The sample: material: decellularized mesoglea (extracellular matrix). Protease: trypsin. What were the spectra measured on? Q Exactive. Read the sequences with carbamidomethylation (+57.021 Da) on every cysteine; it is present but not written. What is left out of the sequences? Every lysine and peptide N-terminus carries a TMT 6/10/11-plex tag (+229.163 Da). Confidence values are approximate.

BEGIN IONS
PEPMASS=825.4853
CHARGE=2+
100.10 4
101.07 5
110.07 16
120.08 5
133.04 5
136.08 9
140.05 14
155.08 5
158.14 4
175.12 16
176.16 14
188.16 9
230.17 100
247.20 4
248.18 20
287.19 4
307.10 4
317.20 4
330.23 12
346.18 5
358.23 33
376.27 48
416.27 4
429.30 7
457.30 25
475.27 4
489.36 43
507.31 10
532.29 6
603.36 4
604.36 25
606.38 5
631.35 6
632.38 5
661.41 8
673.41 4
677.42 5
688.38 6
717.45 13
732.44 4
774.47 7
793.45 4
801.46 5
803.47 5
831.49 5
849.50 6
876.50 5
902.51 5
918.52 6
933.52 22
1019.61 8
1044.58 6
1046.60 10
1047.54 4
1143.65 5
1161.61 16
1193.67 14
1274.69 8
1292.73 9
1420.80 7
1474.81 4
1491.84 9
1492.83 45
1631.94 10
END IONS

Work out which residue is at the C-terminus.
Lysine [K].

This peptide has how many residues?
The peptide is 12 residues long.

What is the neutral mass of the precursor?
1648.956 Da, obtained as 2 × (m/z − 1.00728).

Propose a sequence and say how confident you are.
{"QVFLGGSAGDIK": 0.99}

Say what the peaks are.
376.27 [y1+] | 489.36 [y2+] | 661.41 [y4+] | 732.44 [y5+] | 876.50 [y7+] | 933.52 [y8+] | 1193.67 [y10+] | 1292.73 [y11+] | 358.23 [b1+] | 457.30 [b2+] | 604.36 [b3+] | 717.45 [b4+] | 774.47 [b5+] | 831.49 [b6+] | 918.52 [b7+] | 1161.61 [b10+] | 1274.69 [b11+] | 801.46 [y6-H2O+] | 330.23 [a1+] | 429.30 [a2+] | 101.07 [Q immonium] | 120.08 [F immonium] | 230.17 [intact tag]

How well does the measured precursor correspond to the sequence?
theoretical_mz=825.4850; error=+0.4 ppm.

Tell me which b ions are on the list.
b1, b2, b3, b4, b5, b6, b7, b10 and b11.

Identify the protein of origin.
Peptidase M12B domain-containing protein (NEMVEDRAFT_v1g212947, A7SIU9), residues 233 to 244; the same sequence is also encoded elsewhere (other genes: 1).